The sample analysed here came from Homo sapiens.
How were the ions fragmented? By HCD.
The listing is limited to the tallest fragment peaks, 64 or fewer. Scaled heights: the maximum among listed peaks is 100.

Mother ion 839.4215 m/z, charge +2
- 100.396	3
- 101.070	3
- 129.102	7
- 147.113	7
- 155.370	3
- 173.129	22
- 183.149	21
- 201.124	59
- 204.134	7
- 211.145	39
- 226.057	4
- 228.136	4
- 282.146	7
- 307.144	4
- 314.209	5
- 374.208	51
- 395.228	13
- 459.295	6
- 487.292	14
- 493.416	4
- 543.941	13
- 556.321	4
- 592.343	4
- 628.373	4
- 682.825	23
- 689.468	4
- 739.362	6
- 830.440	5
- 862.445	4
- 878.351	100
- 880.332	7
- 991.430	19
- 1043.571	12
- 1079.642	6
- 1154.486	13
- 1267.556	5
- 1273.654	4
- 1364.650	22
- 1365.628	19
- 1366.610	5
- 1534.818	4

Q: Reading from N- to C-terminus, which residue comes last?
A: K, that is, lysine.

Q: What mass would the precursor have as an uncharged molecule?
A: 1676.828 Da; that is (m/z − 1.00728) times 2.

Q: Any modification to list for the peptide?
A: Yes. To report: carbamidomethylation on C10 and carbamidomethylation on C13.

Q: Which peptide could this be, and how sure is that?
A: TVIPLYIPQC(cam)GEC(cam)K
Estimated confidence: 99%

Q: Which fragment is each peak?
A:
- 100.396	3 ?
- 101.070	3 immonium Q
- 129.102	7 y1-H2O
- 147.113	7 y1
- 155.370	3 ?
- 173.129	22 a2
- 183.149	21 IP-CO internal
- 201.124	59 b2
- 204.134	7 ?
- 211.145	39 IP internal
- 226.057	4 ?
- 228.136	4 ?
- 282.146	7 ?
- 307.144	4 y2
- 314.209	5 b3
- 374.208	51 PLY internal
- 395.228	13 ?
- 459.295	6 ?
- 487.292	14 IPLY internal
- 493.416	4 ?
- 543.941	13 ?
- 556.321	4 ?
- 592.343	4 ?
- 628.373	4 ?
- 682.825	23 y11++
- 689.468	4 ?
- 739.362	6 y12++
- 830.440	5 ?
- 862.445	4 ?
- 878.351	100 y7
- 880.332	7 ?
- 991.430	19 y8
- 1043.571	12 ?
- 1079.642	6 ?
- 1154.486	13 y9
- 1267.556	5 ?
- 1273.654	4 ?
- 1364.650	22 y11
- 1365.628	19 ?
- 1366.610	5 ?
- 1534.818	4 ?

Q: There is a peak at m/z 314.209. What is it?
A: The signal at m/z 314.209 corresponds to b3, namely the first 3 residues (TVI), charge 1+.

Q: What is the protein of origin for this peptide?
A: Alcohol dehydrogenase class-3 (ADH5, P11766), residues 88 to 101.

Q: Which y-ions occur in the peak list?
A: y1, y2, y7, y8, y9, y11 and y12.